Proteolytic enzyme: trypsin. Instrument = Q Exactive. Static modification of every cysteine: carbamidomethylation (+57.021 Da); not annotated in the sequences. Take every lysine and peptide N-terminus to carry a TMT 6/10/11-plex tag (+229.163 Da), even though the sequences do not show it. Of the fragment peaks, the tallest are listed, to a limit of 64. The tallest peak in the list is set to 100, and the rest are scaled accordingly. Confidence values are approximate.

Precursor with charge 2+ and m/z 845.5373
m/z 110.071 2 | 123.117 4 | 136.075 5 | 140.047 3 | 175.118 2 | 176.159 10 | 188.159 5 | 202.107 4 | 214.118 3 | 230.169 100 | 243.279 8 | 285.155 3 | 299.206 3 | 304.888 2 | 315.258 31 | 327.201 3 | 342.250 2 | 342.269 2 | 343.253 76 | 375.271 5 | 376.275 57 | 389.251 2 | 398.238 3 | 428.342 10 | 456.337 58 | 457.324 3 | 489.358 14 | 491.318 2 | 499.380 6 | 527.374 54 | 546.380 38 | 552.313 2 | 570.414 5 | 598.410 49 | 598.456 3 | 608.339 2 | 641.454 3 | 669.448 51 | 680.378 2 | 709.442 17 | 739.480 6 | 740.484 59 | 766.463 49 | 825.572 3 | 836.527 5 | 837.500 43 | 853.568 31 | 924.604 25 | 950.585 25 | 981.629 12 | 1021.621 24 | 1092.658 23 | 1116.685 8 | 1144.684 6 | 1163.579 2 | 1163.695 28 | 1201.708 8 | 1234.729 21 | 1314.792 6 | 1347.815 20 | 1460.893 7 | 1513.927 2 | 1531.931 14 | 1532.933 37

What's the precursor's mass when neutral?
The m/z less the proton mass (1.00728), all multiplied by 2, is 1689.060 Da.

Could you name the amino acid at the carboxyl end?
Residue: lysine (K).

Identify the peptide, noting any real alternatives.
LLAAAALAGYGIK
Confidence in the match: 0.99

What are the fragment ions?
136.075 -> immonium Y, 214.118 -> AAA internal, 230.169 -> whole tag, 285.155 -> AAAA internal, 315.258 -> a1, 327.201 -> LAAA internal, 343.253 -> b1, 376.275 -> y1, 428.342 -> a2, 456.337 -> b2, 489.358 -> y2, 499.380 -> a3, 527.374 -> b3, 546.380 -> y3, 570.414 -> a4, 598.410 -> b4, 641.454 -> a5, 669.448 -> b5, 709.442 -> y4, 740.484 -> b6, 766.463 -> y5, 825.572 -> a7, 836.527 -> prec-H2O++, 837.500 -> y6, 853.568 -> b7, 924.604 -> b8, 950.585 -> y7, 981.629 -> b9, 1021.621 -> y8, 1092.658 -> y9, 1144.684 -> b10, 1163.695 -> y10, 1201.708 -> b11, 1234.729 -> y11, 1314.792 -> b12, 1347.815 -> y12

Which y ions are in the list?
y1, y2, y3, y4, y5, y6, y7, y8, y9, y10, y11 and y12.

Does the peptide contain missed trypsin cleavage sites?
No, none.